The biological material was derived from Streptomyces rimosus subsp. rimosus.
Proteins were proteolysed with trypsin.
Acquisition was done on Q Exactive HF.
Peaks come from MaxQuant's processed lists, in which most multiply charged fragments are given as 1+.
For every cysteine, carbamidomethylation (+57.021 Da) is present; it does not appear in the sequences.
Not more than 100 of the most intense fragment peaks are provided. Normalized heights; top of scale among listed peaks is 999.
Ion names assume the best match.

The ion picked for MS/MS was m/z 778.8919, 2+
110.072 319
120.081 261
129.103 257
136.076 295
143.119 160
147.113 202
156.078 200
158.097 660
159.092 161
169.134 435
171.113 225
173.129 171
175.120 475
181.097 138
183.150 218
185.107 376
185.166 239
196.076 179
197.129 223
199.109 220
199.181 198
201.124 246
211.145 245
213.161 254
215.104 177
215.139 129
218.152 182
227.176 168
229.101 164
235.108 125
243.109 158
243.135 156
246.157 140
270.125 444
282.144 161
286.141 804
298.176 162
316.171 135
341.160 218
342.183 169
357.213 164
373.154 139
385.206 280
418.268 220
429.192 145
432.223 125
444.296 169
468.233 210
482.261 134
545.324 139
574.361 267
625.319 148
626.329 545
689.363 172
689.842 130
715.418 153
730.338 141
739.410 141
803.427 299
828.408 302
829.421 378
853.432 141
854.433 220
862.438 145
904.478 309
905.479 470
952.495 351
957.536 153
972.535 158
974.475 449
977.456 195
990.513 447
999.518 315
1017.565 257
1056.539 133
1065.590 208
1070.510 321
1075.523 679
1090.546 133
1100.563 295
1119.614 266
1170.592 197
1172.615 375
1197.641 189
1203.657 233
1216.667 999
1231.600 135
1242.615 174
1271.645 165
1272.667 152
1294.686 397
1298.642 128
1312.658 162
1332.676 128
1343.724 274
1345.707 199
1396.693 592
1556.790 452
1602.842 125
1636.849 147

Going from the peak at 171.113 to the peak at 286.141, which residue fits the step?
Gap of 115.028 observed, consistent with residue mass 115.027 for aspartate (D).

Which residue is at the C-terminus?
R (arginine).

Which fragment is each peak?
175.120  y1
246.157  y2
545.324  y4
974.475  y9
1075.523  y10
1271.645  y12
171.113  b2
286.141  b3
482.261  b5
828.408  y7-H2O
143.119  a2
159.092  W immonium

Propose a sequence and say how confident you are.
LGDPVTGADADWLAR
How sure: 99%

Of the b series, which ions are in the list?
b2, b3 and b5.

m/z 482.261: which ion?
m/z 482.261: b5, the first 5 residues (LGDPV), charge 1+.